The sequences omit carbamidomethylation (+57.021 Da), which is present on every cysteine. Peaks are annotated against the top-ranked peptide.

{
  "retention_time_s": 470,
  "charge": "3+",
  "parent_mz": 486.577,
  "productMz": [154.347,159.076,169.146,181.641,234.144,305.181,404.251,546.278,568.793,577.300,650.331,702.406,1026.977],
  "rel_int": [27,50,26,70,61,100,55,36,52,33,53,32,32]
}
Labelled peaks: 234.144 [y2]; 305.181 [y3]; 404.251 [y4]; 702.406 [y7]; 650.331 [y12++]; 159.076 [b2]
Best candidate: ASM[Oxidation]ANHQANLVASK
Assignment confidence: probable
Theoretical neutral mass: 1456.7093 Da; Protein match: Regulator of V-ATPase in vacuolar membrane protein 2 (RAV2, Q03956); Location: 332-345; Order not fixed by the main ion series: A1-S2, M3-Q7, A8-L10, S13-K14

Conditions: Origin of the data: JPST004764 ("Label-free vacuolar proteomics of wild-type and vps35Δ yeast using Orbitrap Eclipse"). The specimen is from Saccharomyces cerevisiae. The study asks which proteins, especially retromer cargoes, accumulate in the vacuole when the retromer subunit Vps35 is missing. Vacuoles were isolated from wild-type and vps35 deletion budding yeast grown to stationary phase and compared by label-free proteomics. Conditions of this sample: strain: BY4741; material: isolated vacuoles; genotype: wild type; time: stationary phase. Proteins were cut into peptides with trypsin. Instrument used: Orbitrap Eclipse. Fragmentation used: HCD.